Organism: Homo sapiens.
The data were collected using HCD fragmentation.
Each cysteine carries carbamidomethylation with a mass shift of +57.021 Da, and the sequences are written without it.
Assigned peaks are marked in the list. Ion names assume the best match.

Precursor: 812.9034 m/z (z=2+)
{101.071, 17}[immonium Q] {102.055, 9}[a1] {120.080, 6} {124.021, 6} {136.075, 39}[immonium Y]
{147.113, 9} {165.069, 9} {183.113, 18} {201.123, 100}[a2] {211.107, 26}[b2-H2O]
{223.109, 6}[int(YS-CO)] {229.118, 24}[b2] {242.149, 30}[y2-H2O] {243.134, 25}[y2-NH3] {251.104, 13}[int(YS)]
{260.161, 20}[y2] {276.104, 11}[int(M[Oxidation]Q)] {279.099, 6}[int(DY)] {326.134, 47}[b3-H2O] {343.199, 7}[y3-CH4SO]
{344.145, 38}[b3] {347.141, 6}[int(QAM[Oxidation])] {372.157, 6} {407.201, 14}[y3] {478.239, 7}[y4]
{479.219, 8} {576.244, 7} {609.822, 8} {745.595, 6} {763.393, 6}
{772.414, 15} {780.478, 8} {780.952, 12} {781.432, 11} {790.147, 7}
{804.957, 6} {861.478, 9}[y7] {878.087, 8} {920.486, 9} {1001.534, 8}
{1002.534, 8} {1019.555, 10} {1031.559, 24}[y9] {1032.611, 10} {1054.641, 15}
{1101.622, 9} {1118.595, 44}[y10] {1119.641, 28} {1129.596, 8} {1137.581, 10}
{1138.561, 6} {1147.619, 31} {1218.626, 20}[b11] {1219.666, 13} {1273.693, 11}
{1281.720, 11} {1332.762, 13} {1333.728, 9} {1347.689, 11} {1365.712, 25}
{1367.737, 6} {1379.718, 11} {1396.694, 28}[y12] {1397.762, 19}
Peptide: EVDYSGLRVQAM[Oxidation]QI
ID confidence: 0.99
Next best: nothing close
Precursor mass error: -0.3 ppm; Source protein: Protein CDV3 homolog (CDV3, Q9UKY7); Organism: Homo sapiens; Stretches of unproven order: E1-V2, G6-L7, R8-Q10, Q13-I14